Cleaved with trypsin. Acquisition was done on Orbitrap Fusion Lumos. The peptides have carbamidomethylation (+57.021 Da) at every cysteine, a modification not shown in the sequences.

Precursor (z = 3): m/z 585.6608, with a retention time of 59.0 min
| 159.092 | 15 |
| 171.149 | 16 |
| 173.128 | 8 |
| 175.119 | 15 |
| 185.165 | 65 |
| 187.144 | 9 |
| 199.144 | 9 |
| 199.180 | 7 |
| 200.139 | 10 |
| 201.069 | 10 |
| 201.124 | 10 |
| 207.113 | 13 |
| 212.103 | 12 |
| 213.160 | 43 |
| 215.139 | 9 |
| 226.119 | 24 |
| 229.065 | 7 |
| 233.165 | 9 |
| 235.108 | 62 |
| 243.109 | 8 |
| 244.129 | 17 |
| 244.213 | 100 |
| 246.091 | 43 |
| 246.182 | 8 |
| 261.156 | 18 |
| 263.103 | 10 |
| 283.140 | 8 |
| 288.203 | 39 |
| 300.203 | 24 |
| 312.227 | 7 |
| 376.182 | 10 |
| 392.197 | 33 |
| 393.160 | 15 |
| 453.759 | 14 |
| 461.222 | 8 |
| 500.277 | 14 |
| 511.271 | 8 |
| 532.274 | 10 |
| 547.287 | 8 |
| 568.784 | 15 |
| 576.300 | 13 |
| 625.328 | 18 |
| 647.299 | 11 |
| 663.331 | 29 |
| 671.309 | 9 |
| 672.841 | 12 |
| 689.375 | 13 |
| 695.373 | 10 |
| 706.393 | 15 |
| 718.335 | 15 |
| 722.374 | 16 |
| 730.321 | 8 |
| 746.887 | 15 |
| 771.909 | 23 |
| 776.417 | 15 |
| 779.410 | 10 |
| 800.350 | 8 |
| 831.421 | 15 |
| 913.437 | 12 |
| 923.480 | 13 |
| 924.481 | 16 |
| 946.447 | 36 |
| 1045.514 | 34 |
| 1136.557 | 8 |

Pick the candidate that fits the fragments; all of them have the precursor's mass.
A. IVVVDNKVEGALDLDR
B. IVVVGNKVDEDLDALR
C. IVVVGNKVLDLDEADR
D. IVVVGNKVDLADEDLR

Result: D, IVVVGNKVDLADEDLR. b and y ion matches: 6 for A, 10 for B, 9 for C and 13 for D.

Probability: 0.99
Fragment annotation: 175.119 is y1, 288.203 is y2, 532.274 is y4, 647.299 is y5, 718.335 is y6, 831.421 is y7, 946.447 is y8, 1045.514 is y9, 672.841 is y12 2+, 722.374 is y13 2+, 771.909 is y14 2+, 213.160 is b2, 312.227 is b3, 185.165 is a2
Another precursor seems to contribute: MNFISSIDNK, 2+, precursor 584.79. Ions: 246.091 is b2, 261.156 is y2, 376.182 is y3, 393.160 is b3, 576.300 is y5, 663.331 is y6, 776.417 is y7, 923.480 is y8